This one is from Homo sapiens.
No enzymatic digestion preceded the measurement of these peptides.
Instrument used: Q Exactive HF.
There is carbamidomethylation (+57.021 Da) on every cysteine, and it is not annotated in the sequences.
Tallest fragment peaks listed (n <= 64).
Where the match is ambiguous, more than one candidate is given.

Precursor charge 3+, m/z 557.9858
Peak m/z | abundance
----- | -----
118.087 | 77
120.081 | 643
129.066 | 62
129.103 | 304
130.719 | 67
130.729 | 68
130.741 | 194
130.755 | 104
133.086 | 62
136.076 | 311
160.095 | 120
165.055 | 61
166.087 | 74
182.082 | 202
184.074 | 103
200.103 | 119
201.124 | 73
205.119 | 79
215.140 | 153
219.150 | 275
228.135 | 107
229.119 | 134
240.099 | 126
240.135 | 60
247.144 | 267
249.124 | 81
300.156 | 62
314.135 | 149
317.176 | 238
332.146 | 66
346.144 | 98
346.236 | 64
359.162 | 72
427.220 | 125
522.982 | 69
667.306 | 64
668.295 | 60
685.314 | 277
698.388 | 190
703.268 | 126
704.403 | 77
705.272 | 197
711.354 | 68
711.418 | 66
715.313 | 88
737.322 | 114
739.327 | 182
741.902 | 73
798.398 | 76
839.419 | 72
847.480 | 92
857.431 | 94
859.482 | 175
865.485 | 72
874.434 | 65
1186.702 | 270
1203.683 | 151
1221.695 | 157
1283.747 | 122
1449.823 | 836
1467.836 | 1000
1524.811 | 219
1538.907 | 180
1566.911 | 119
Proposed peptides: {"FVVEKTAAARLPPSVS": 0.90}
Modifications: none
Calculated monoisotopic mass: 1670.9356 Da
Intensity explained: 38%
Bond coverage: 6 of 15
Protein match: Multivesicular body subunit 12A (MVB12A, Q96EY5)
Protein positions: 258-273
Species: Homo sapiens
Measured neutral mass: 1670.936 Da
Residues whose order the peaks leave open: F1-V2, V3-T6, A7-L11, P13-S14
Marked peaks: 120.081 is immonium F; 205.119 is y2; 219.150 is a2; 247.144 is b2; 704.403 is b6; 1186.702 is b11; 1283.747 is b12; 1449.823 is b14-H2O; 1467.836 is b14; 1538.907 is a15; 1566.911 is b15